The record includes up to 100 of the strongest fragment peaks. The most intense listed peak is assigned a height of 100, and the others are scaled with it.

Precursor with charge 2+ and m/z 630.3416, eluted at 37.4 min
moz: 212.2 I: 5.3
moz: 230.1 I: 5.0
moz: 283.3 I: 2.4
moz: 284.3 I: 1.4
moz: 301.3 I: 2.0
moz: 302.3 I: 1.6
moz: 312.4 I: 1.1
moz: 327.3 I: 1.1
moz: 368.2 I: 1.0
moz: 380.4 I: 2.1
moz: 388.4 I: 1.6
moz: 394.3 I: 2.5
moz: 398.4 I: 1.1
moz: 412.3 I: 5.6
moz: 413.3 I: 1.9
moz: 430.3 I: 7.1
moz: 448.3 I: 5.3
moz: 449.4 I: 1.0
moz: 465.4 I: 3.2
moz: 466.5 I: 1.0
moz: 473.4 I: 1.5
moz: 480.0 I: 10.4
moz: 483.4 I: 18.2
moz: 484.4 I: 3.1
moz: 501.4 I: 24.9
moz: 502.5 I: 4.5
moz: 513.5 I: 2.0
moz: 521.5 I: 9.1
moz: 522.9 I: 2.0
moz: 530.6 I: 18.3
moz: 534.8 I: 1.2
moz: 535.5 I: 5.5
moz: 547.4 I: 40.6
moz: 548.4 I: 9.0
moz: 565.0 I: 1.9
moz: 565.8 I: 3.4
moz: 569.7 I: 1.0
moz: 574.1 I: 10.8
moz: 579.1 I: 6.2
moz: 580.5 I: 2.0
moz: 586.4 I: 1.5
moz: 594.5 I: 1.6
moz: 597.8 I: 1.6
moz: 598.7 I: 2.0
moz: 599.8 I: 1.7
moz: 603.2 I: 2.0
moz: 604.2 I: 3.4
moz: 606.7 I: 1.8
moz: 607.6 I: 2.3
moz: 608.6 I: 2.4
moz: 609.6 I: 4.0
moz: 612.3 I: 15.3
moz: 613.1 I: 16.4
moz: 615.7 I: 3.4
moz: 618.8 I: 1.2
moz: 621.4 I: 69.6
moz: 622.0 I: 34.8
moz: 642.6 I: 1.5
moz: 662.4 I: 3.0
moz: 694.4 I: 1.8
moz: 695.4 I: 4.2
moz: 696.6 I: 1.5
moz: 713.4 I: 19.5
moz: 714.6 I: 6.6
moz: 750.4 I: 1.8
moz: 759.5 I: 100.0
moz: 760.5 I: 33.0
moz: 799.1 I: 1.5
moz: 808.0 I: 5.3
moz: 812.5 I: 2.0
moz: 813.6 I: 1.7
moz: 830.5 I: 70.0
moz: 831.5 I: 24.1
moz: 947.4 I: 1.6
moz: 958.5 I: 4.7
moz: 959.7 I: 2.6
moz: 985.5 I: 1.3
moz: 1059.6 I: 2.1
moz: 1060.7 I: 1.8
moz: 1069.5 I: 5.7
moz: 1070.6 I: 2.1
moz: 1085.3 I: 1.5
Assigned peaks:
- y3, 448.3
- y4, 547.4
- y5, 662.4
- y6, 759.5
- y6^2, 380.4
- y7, 830.5
- y8, 958.5
- y8^2, 480.0
- y9, 1059.6
- y9^2, 530.6
- y10^2, 574.1
- b5, 501.4
- b7, 713.4
- y9-H2O^2, 521.5
- b4-H2O, 412.3
- b5-H2O, 483.4
- b7-H2O, 695.4
- parent-H2O^2, 621.4
- y3+i, 449.4
- b5+i, 502.5
- y4+i, 548.4
- b7-H2O+i, 696.6
- b7+i, 714.6
- y6+i, 760.5
- y7+i, 831.5
- y8+i, 959.7
- y9+i, 1060.7
Best candidate: LSTKAPDVSWR
Match confidence: secure, 99%
Molecular formula: C56H90N16O17; Calculated monoisotopic mass: 1258.6670 Da; Matched intensity: 72%; Cleavages seen: 8 of 10; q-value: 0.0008; Observed mass: 1258.669 Da

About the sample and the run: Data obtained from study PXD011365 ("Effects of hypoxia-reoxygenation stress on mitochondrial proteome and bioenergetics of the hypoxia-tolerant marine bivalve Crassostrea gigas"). Organism: Magallana gigas. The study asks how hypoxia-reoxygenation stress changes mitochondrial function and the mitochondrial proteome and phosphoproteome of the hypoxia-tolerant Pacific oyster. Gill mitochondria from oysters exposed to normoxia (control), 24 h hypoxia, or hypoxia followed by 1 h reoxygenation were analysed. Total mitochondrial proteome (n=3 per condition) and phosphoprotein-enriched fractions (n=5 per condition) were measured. Sample conditions: material: gill mitochondria. Digestion enzyme: trypsin. The experiment used CID for fragmentation. Fragment m/z values are accurate only to about 0.5.